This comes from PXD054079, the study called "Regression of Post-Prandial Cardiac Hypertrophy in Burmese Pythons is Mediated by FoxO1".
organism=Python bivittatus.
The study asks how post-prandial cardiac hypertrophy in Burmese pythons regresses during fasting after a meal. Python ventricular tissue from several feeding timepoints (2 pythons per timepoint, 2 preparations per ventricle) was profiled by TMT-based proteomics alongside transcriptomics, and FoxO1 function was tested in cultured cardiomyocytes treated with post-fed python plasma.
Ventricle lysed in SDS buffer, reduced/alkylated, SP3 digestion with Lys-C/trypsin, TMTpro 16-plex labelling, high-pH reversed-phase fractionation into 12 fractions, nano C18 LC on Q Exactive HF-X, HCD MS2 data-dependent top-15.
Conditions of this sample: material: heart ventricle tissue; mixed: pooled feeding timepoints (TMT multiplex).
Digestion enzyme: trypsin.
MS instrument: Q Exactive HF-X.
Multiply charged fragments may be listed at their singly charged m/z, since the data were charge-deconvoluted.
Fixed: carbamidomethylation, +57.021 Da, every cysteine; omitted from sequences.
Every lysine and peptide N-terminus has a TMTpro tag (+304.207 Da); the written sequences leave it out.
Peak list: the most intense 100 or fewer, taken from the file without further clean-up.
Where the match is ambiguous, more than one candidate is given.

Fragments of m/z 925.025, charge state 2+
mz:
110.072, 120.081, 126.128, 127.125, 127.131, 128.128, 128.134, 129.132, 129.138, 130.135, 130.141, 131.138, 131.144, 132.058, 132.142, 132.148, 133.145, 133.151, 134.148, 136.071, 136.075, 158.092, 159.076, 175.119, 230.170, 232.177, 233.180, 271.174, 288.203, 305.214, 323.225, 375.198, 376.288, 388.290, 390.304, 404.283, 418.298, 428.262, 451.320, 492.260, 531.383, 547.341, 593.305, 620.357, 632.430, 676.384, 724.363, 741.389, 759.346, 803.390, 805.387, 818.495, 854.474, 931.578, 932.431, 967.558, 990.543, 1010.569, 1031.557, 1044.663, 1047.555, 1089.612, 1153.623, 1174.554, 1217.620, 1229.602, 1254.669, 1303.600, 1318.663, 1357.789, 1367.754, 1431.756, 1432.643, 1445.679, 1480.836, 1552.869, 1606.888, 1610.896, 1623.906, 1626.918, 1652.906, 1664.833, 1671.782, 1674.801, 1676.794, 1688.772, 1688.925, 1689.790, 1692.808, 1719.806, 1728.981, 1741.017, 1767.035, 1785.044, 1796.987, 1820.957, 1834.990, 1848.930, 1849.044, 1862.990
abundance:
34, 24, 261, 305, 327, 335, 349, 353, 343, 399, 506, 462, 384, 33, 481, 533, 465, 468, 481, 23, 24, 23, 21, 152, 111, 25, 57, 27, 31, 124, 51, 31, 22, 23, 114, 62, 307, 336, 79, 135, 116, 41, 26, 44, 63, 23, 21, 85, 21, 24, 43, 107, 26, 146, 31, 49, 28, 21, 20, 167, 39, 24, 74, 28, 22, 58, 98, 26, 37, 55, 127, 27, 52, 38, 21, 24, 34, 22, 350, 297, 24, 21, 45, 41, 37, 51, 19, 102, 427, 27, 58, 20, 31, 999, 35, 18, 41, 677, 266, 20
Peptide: LLTGELLPTDGM[Oxidation]IR
Reliability: 0.99
Mods: oxidation on M12 | Elemental formula: C75[13C]7H142N18[15N]2O25S | Calculated mass: 1848.0351 Da | Matched intensity: 67% | Bonds covered: 9 of 13 | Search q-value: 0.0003 | Source protein: ATP-binding cassette sub-family F member 2 (ABCF2, A0A9F2REK7) | Observed mass: 1848.035 Da | Order not shown by the fragments: G4-E5, P8-D10, G11-M12
Labelled peaks: reporter ion (126.128); reporter ion (127.125); reporter ion (127.131); reporter ion (128.128); reporter ion (128.134); reporter ion (129.132); reporter ion (129.138); reporter ion (130.135); reporter ion (130.141); reporter ion (131.138); reporter ion (131.144); reporter ion (132.142); reporter ion (132.148); reporter ion (133.145); reporter ion (133.151); reporter ion (134.148); y1-17 (158.092); y1 (175.119); y2-17 (271.174); y2 (288.203); tag ion (305.214); a1 (390.304); b1 (418.298); y4-64 (428.262); y4 (492.260); b2 (531.383); b3 (632.430); y7-64 (741.389); y7 (805.387); b5 (818.495); y8-64 (854.474); b6 (931.578); y9-64 (967.558); y9 (1031.557); b7 (1044.663); y11-64 (1153.623); y11 (1217.620); y12-64 (1254.669); y12 (1318.663); b10 (1357.789); y13-64 (1367.754); y13 (1431.756); parent (1849.044)